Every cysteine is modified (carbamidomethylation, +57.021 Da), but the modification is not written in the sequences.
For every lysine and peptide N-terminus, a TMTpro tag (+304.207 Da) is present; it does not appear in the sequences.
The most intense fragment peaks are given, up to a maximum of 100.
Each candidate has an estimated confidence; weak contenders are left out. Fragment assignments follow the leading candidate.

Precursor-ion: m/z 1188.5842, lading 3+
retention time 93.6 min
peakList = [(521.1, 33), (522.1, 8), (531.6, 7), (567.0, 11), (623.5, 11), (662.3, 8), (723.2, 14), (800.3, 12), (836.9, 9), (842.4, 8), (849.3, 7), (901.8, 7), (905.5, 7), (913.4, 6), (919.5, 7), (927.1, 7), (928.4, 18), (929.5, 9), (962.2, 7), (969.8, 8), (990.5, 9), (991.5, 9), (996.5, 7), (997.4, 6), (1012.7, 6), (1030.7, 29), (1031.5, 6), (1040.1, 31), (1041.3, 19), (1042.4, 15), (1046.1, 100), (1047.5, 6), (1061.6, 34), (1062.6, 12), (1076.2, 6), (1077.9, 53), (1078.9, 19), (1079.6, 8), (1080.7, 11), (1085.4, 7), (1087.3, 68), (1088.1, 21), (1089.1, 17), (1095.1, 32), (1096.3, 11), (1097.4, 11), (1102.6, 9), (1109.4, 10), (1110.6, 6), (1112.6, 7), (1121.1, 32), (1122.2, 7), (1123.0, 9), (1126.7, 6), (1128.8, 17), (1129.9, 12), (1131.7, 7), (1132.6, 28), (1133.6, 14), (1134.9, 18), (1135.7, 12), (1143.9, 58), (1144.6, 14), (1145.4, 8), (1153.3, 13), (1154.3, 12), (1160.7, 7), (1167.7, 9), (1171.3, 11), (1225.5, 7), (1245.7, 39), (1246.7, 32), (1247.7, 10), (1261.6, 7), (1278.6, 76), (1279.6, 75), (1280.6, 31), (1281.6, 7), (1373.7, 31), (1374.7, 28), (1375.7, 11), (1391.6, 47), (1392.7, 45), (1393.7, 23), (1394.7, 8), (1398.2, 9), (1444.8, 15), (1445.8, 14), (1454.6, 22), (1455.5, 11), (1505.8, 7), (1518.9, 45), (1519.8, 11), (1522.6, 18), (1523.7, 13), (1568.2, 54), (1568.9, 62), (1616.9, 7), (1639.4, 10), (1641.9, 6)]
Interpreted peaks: 1278.6: y10 | 1391.6: y11 +L | 662.3: b3 +DLE | 919.5: b6 +AAD | 990.5: b7 +A | 1061.6: b8 +A | 1132.6: b9 +A | 1245.7: b10 +L | 1373.7: b11 +Q | 1444.8: b12 +A | 836.9: b15 2+ +GNG | 1030.7: b18 2+ +EEE | 1087.3: b19 2+ +I | 1143.9: b20 2+ +L | 1568.2: b27 2+ | 1261.6: y10-NH3 | 1616.9: y13-NH3 | 1062.6: b8 M+1 | 1133.6: b9 M+1 | 1246.7: b10 M+1 | 1279.6: y10 M+1 | 1374.7: b11 M+1 | 1392.7: y11 M+1 | 1445.8: b12 M+1
Proposed peptide: DLEAADAAALQAGNGEEEILPHCNLQVFTY - very likely
PTMs: only the fixed ones; Formula: C149[13C]7H240N38[15N]2O53S; Mass error: +2.7 ppm; Bond coverage: 13 of 29; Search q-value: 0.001; Protein: Retinol dehydrogenase 10 (RDH10, Q8IZV5); Protein positions: 86-115; Termini: one end was not made by the enzyme

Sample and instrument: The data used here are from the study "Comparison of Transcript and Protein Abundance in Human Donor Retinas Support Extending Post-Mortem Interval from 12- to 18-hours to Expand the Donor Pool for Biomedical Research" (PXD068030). Organism: Homo sapiens. Experimental condition: material: retina (macular punch inferior to fovea); mixed in multiplex: post-mortem interval 12 h and 18 h, 7 donors; fraction: high pH fraction 20% acetonitrile. Digestion protease: trypsin. Instrument: Orbitrap Eclipse; fragmentation: CID. Fragment m/z values are accurate only to about 0.5.